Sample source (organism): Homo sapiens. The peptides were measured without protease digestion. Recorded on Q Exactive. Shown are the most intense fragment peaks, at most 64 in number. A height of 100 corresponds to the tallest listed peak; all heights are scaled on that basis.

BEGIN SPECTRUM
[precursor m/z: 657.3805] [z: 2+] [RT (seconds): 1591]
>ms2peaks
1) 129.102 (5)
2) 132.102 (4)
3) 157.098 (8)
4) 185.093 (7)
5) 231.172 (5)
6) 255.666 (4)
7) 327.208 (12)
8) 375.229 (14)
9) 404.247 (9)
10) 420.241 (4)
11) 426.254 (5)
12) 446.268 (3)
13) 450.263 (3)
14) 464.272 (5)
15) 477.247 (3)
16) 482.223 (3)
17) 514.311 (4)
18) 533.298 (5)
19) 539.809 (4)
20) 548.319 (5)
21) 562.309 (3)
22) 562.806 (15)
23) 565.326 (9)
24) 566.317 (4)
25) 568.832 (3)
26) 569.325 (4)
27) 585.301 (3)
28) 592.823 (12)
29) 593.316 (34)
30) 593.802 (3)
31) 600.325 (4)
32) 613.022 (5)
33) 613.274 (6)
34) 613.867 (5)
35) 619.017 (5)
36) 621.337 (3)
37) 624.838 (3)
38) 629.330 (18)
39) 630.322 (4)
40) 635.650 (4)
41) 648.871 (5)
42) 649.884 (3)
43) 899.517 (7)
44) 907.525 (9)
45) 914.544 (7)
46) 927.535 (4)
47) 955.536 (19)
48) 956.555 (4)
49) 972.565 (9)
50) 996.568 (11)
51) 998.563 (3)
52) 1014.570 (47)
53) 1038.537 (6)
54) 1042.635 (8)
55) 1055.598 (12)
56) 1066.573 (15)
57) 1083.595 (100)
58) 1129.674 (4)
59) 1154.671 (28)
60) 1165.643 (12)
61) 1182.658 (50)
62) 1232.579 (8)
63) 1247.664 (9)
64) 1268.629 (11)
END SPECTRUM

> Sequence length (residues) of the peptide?
12 residues.

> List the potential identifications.
SPSKTRGQIQVI
Confidence: 99%
Close rivals: none close

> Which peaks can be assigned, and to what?
y1 132.102
a2 157.098
b2 185.093
y2 231.172
b10-H2O 2+ 533.298
y11 2+ 613.867
precursor-NH3 2+ 648.871
y8 914.544
a9 927.535
b9 955.536
y9 1042.635
a10 1055.598
b10-NH3 1066.573
b10 1083.595
y10 1129.674
a11 1154.671
b11-NH3 1165.643
b11 1182.658

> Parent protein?
Thymidine kinase, cytosolic (TK1, P04183), residues 13 to 24.

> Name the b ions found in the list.
b2, b9, b10 and b11.

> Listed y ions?
y1, y2, y8, y9, y10 and y11.

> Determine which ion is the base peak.
m/z 1083.595 is assigned as b10, that is, the first 10 residues (SPSKTRGQIQ), charge 1+.